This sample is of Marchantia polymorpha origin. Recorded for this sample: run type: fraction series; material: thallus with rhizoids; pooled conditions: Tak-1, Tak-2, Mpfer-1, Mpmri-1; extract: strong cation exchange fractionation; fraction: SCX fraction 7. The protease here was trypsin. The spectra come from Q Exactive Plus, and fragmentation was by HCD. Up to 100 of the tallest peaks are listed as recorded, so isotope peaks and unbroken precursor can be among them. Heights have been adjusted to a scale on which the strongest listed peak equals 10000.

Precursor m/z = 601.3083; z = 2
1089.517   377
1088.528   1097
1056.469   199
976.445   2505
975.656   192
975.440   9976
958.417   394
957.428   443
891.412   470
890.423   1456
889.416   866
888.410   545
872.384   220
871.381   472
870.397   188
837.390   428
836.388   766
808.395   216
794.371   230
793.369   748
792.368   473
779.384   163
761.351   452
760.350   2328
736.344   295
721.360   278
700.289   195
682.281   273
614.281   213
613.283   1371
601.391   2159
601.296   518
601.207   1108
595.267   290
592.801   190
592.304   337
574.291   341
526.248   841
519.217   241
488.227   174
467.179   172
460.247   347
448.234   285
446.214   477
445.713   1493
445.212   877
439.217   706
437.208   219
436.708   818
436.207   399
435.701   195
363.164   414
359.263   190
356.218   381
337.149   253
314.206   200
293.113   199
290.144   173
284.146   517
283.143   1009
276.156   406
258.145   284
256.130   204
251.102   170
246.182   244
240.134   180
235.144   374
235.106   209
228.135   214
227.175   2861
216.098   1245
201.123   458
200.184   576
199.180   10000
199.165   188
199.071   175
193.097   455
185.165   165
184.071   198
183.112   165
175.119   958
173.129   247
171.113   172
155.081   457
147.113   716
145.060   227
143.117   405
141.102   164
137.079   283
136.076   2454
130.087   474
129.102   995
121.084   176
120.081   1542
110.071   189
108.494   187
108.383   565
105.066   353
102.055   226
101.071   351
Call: IISQFSSYEK (99%)
PTMs: none
Molecular formula: C55H84N12O18
Error: -0.5 ppm
Matched intensity: 65%
Bond coverage: 9 of 9
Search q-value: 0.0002
Protein match: Aminopeptidase (MARPO_0015s0138, A0A2R6XGU4)
Measured neutral mass: 1200.602 Da
Order not shown by the fragments: none
What each peak is:
147.11 → y1+ +K
276.16 → y2+ +E
439.22 → y3+ +Y
526.25 → y4+ +S
613.28 → y5+ +S
760.35 → y6+ +F
888.41 → y7+ +Q
975.44 → y8+ +S
488.23 → y8++
1088.53 → y9+ +I
227.18 → b2+ +II
314.21 → b3+ +S
129.10 → y1-H2O+
130.09 → y1-NH3+
258.15 → y2-H2O+
595.27 → y5-H2O+
870.40 → y7-H2O+
871.38 → y7-NH3+
435.70 → y7-H2O++
957.43 → y8-H2O+
958.42 → y8-NH3+
199.18 → a2+
592.30 → precursor-H2O++
173.13 → IS-CO internal
183.11 → IS-H2O internal
201.12 → IS internal
216.10 → SQ internal
235.11 → FS internal
251.10 → SY internal
293.11 → YE internal
363.16 → SQF internal
467.18 → SSYE internal
101.07 → immonium Q
102.06 → immonium E
120.08 → immonium F
136.08 → immonium Y
121.08 → immonium F isotope
137.08 → immonium Y isotope
200.18 → a2+ isotope
592.80 → precursor-H2O++ isotope
614.28 → y5+ isotope
761.35 → y6+ isotope
872.38 → y7-NH3+ isotope
976.45 → y8+ isotope